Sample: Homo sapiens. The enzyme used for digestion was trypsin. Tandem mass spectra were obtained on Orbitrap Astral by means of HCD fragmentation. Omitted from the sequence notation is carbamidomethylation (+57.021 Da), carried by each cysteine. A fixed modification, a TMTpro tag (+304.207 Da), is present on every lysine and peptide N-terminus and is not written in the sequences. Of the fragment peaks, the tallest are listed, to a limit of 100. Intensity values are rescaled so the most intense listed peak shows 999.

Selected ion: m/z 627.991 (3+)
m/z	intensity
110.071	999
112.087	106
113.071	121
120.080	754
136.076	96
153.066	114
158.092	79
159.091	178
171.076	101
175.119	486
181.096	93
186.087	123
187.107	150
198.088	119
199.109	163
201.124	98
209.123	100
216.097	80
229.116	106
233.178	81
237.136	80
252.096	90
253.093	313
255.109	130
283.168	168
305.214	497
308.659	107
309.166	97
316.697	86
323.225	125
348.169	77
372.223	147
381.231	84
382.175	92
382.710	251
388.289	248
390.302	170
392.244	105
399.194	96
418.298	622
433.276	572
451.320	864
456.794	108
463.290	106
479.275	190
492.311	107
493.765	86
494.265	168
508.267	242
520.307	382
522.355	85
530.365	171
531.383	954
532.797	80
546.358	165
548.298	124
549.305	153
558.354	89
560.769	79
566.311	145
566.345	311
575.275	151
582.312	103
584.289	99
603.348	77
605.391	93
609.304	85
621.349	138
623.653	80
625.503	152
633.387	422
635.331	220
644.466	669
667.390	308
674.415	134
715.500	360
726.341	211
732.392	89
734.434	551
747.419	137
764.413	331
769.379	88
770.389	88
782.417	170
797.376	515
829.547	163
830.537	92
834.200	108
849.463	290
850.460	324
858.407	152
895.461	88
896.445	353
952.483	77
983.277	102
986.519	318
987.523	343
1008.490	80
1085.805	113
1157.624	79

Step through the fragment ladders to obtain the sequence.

The precursor appears at m/z 627.991 with charge 3+; its neutral mass is 1880.951 Da.

y series, read from the C-terminus, starting from water plus a proton (19.018):
y1 175.119: +156.101 = R
y3 508.267: +333.148 = possibly F + W (order not shown)
y4 621.349: +113.082 = L/I
y5 734.434: +113.085 = L/I
y6 849.463: +115.029 = D
y7 986.519: +137.056 = H
End of the y ladder to MH+: 895.44 = an unassigned stretch

Reading the b ions from the N-terminus, with a proton (1.007) as the start:
b1 392.244: +391.237 = S with the terminal +304.21
b2 479.275: +87.031 = S
b3 566.311: +87.036 = S
b4 726.341: +160.030 = C(+57.02)
b5 797.376: +71.035 = A
b6 896.445: +99.069 = V

What the steps support is SSSCAVHDLL[gap 333.148]R; they leave the rest open. Mass does not tell L from I, so L stands for either.

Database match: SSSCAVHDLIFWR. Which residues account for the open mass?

- FW: calculated 333.148, observed 333.148
Peptide mass: 1880.953 Da (calculated).

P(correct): 0.99
Fragment matches: 175.119 = y1, 508.267 = y3, 621.349 = y4, 734.434 = y5, 849.463 = y6, 986.519 = y7, 493.765 = y7^2, 392.244 = b1, 479.275 = b2, 566.311 = b3, 726.341 = b4, 797.376 = b5, 896.445 = b6, 158.092 = y1-17, 548.298 = b3-18, 769.379 = a5, 110.071 = imm. H, 112.087 = imm. R-17, 120.080 = imm. F, 159.091 = imm. W, 305.214 = whole tag, 770.389 = a5+i, 987.523 = y7+i